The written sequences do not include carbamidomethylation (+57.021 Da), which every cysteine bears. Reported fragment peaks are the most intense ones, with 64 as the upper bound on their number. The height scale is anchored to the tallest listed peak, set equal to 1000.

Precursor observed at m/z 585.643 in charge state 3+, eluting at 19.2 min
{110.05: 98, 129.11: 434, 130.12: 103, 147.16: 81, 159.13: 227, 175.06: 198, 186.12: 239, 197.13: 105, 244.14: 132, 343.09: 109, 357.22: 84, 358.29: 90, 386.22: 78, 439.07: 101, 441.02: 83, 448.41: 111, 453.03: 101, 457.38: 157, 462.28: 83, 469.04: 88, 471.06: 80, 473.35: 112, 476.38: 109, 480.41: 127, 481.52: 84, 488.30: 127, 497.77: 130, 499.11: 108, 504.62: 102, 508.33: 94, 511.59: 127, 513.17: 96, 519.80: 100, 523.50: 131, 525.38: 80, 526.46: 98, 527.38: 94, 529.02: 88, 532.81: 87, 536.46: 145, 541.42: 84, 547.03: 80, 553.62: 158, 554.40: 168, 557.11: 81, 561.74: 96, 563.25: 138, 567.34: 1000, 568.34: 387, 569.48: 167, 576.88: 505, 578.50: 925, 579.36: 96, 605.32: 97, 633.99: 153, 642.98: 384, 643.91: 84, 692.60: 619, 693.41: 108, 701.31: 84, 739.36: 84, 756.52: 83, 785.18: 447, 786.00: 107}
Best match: SVGKVEPSSQSPGRSPR
Estimated probability: 0.90
Elemental formula: C72H123N25O26; Explained intensity: 28%; Neutral mass: 1753.907 Da; Residues whose order the peaks leave open: S1-V2, P7-P16
Peak labels: 175.06 is y1, 578.50 is y11++, 386.22 is y11+++, 642.98 is y12++, 692.60 is y13++, 785.18 is y15++, 244.14 is b3, 159.13 is a2, 756.52 is y7 or y14++

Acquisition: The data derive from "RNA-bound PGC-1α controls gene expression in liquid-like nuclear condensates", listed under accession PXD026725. Biological source: Mus musculus. Proteolysis was carried out with trypsin. Expect fragment mass errors of up to 0.5 m/z.